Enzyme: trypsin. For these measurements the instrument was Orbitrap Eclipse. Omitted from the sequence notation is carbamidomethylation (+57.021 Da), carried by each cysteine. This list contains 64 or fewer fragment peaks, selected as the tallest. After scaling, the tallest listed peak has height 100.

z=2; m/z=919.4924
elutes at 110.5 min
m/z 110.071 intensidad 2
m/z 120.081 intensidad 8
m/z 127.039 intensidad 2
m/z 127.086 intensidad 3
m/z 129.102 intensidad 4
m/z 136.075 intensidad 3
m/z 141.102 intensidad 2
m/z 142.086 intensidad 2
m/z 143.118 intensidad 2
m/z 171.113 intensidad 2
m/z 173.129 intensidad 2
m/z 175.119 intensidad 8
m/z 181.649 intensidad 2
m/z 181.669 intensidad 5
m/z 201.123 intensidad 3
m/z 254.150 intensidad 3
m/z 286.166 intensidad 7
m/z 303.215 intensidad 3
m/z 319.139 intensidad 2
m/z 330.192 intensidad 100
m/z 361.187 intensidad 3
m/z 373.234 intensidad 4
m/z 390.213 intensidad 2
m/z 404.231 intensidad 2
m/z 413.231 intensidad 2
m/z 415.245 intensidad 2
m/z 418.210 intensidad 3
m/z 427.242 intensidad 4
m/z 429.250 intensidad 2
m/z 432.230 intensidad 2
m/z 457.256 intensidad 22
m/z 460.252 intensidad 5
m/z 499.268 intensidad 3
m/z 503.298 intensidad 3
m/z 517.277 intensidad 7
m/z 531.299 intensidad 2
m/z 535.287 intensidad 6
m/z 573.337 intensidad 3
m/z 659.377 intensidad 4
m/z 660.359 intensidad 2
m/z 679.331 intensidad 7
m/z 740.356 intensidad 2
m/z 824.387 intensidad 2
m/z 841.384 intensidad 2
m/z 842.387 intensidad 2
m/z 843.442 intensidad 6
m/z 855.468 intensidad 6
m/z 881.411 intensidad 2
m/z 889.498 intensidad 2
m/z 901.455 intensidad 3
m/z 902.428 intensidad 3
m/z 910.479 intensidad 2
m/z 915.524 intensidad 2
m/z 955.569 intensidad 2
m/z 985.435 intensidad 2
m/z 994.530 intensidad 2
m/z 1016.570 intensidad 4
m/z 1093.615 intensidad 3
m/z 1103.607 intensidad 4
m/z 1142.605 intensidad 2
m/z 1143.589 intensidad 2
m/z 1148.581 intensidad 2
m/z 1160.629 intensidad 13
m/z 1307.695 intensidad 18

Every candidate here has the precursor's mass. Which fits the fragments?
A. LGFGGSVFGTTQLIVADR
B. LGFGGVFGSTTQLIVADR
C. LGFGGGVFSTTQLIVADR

B, namely LGFGGVFGSTTQLIVADR. Ion matches (b and y): 9 for A, 12 for B and 9 for C.

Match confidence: secure
Annotation:
imm(F): 120.081
a2: 143.118
b2: 171.113
y1: 175.119
int GFGG: 319.139
y3: 361.187
a5: 404.231
b5: 432.230
y4: 460.252
a6: 503.298
b6: 531.299
y5: 573.337
b7-H2O: 660.359
precursor-H2O²⁺: 910.479
y8: 915.524
y9: 1016.570
y10: 1103.607
y11-H2O: 1142.605
y11-NH3: 1143.589
y11: 1160.629
y12: 1307.695